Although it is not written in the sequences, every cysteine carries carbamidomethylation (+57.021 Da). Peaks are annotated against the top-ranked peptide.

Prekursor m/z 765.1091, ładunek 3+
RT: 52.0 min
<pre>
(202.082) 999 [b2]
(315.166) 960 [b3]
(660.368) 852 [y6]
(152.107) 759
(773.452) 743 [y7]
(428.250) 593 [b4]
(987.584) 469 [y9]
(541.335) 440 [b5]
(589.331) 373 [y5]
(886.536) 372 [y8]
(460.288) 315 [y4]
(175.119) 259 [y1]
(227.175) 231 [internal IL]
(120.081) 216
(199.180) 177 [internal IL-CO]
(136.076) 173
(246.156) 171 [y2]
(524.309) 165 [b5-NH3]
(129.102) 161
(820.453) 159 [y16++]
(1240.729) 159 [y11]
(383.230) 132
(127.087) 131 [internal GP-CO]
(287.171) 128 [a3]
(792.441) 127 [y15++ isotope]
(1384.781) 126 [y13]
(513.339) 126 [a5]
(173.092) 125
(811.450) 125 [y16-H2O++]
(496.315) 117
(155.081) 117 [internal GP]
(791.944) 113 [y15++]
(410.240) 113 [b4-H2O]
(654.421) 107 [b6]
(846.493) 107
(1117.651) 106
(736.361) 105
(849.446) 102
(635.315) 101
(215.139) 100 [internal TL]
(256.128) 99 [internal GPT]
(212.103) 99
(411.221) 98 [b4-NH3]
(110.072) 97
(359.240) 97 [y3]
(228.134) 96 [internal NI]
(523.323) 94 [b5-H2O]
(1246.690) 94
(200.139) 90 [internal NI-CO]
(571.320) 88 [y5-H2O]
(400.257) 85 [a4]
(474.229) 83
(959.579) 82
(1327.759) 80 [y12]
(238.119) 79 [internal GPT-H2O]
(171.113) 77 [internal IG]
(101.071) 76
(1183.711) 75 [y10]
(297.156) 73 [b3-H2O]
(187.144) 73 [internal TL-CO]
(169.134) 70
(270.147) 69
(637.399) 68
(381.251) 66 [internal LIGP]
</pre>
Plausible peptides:
1) SNILLIGPTGSGK(+68.03)TLLAETLAR (99%)
PTMs: crotonylation on K13
Molecular formula: C102H177N27O32
Calculated mass: 2292.3053 Da
Cleavages seen: 19 of 21
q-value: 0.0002
From protein: ATP-dependent Clp protease ATP-binding subunit ClpX (clpX, P0A6H3)
Measured neutral mass: 2292.305 Da

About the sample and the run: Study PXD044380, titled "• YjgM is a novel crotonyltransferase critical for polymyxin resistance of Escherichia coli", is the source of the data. The analysed material came from Escherichia coli. Experimental condition: material: whole-cell protein; genotype: wild type; extract: crotonyl-lysine peptide enrichment. For digestion, trypsin was used. Instrument = Q Exactive; fragmentation = HCD.